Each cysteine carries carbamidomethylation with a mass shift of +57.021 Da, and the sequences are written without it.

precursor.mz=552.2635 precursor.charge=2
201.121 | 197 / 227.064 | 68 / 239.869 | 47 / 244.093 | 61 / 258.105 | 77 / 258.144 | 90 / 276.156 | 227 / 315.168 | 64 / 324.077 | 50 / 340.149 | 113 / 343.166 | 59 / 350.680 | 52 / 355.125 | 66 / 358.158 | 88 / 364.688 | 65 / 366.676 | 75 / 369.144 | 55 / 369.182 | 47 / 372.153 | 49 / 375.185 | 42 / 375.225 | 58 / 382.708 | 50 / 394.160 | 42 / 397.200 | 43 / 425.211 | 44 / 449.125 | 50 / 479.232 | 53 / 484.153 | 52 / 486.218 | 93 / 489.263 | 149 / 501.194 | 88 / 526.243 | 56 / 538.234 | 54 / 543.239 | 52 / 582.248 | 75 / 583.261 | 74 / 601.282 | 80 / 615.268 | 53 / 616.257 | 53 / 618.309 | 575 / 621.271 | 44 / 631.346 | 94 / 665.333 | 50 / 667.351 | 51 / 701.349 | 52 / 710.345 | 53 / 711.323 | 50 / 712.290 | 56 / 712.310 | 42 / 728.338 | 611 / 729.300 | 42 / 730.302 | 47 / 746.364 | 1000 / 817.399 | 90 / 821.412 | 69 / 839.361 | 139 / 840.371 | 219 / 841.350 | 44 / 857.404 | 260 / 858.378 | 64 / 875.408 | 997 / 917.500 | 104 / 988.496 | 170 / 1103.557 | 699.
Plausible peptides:
- DLEQENVEK, high, 99%
Calculated mass: 1102.5142 Da
Precursor mass error: -1.6 ppm
Explained intensity: 55%
Taxon: Saccharomyces cerevisiae
Order not fixed by the main ion series: E8-K9
What each peak is:
m/z 201.121: a2
m/z 244.093: internal EN
m/z 258.105: internal EQ
m/z 258.144: y2-H2O
m/z 276.156: y2
m/z 340.149: b3-H2O
m/z 358.158: b3
m/z 364.688: y6-H2O(2+)
m/z 372.153: internal QEN
m/z 375.225: y3
m/z 486.218: b4
m/z 489.263: y4
m/z 501.194: internal EQEN
m/z 601.282: y5-NH3
m/z 615.268: b5
m/z 618.309: y5
m/z 712.290: b6-NH3
m/z 729.300: b6
m/z 746.364: y6
m/z 857.404: y7-H2O
m/z 858.378: y7-NH3
m/z 875.408: y7
m/z 988.496: y8

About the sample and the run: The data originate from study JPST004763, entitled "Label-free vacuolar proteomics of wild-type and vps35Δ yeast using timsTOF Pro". Organism(s): Saccharomyces cerevisiae. Vacuoles were isolated from wild-type and vps35 deletion Saccharomyces cerevisiae grown to stationary phase and analysed by label-free proteomics. The aim was to identify retromer cargoes that accumulate in vacuoles when the retromer subunit Vps35 is missing. Sample conditions: strain: BY4741; material: isolated vacuoles; genotype: wild type; time: stationary phase. The peptides come from proteins digested with trypsin. The instrument in this experiment was timsTOF Pro.